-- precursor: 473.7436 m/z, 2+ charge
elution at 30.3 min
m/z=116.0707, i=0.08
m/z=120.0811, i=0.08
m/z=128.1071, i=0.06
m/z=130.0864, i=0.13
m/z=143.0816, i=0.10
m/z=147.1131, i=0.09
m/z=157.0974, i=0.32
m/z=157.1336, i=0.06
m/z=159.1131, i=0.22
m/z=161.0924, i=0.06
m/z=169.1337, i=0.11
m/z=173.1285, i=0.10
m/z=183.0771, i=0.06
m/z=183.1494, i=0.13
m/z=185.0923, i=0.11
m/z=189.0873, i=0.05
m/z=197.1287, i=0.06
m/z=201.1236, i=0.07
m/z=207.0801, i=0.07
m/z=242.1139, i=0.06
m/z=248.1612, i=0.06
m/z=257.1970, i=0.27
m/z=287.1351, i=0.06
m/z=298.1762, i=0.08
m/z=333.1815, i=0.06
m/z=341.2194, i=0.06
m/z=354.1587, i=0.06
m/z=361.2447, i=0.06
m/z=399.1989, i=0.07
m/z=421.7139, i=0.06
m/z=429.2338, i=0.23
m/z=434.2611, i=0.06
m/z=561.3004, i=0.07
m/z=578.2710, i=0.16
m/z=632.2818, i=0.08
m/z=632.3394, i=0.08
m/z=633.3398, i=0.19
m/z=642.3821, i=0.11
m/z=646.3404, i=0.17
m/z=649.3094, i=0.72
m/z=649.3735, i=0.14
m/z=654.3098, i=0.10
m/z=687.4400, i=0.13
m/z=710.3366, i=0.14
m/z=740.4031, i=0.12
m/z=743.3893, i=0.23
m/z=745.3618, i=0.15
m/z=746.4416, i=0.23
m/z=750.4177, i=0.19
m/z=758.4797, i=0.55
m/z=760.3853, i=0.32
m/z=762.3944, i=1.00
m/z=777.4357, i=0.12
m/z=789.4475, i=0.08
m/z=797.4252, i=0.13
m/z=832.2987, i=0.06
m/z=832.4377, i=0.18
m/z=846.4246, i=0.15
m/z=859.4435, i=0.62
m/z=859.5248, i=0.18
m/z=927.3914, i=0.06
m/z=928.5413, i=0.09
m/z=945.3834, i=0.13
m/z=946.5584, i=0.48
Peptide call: SPLARSQGM
Confidence in the match: high, 99%
Other contenders: none found
PTMs: none; Formula: C38H67N13O13S; Monoisotopic mass: 945.4702 Da; Mass error: +2.6 ppm; Intensity explained: 35%; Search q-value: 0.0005; Source protein: Major facilitator superfamily domain-containing protein 10 (MFSD10, Q14728); Observed mass: 945.473 Da; Stretches of unproven order: R5-Q7
Identified fragments:
762.39 y7
649.31 y6
859.44 y8
157.10 a2
578.27 y5
745.36 y7-NH3
797.43 b8
740.40 b7
185.09 b2
632.28 y6-NH3
298.18 b3
207.08 y2
421.71 y8-NH3^2+

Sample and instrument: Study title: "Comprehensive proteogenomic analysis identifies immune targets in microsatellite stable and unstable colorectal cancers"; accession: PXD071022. Sample origin: Homo sapiens. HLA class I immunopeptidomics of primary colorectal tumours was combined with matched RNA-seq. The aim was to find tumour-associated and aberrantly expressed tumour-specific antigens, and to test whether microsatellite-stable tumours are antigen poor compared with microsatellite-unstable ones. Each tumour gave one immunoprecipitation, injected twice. The sample: material: primary tumor tissue (colon); clinical group: gastrointestinal stromal tumor; extract: HLA class I peptides (W6/32 immunoprecipitation). The samples were not digested with a protease. Data acquired on Orbitrap Ascend.